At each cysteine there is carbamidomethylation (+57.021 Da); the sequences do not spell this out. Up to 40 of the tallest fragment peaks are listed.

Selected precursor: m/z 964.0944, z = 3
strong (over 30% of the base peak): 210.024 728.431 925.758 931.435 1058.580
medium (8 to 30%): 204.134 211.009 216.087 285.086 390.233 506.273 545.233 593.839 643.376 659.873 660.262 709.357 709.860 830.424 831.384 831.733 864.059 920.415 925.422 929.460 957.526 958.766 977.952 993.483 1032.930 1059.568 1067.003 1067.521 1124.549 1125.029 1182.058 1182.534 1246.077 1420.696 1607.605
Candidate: WDKDDFES[+79.9663]EEEDVKTTQPIQSVGK (almost certain)
Theoretical neutral mass: 2889.2593 Da; Precursor mass error: +0.7 ppm; Intensity explained: 48%; Protein: E3 ubiquitin-protein ligase RBBP6 (Rbbp6, P97868); Location: 1322-1345; Taxon: Mus musculus; Neutral mass: 2889.261 Da
Peak identities:
y2: 204.134
y4: 390.233
b4: 545.233
y11²⁺: 593.839
y12²⁺: 643.376
b5: 660.262
y7: 728.431
precursor-H3PO4³⁺: 931.435
y9: 957.526
y17²⁺: 977.952
y18-H3PO4²⁺: 993.483
b17-H3PO4²⁺: 1032.930
y10: 1058.580
y10 isotope: 1059.568
y21-H3PO4²⁺: 1182.058
y22-H3PO4²⁺: 1246.077

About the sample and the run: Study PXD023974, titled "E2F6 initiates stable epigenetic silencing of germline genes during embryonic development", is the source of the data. The sample was prepared from Mus musculus. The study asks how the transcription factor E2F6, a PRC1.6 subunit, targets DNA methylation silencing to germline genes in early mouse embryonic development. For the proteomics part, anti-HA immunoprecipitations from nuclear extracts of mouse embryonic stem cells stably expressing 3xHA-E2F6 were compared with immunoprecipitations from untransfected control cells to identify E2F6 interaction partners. Recorded for this sample: strain: E14TG2a embryonic stem cells; material: nuclear extract; genotype: control (no tagged E2F6); treatment: anti-HA immunoprecipitation. Instrument for these spectra: Q Exactive Plus.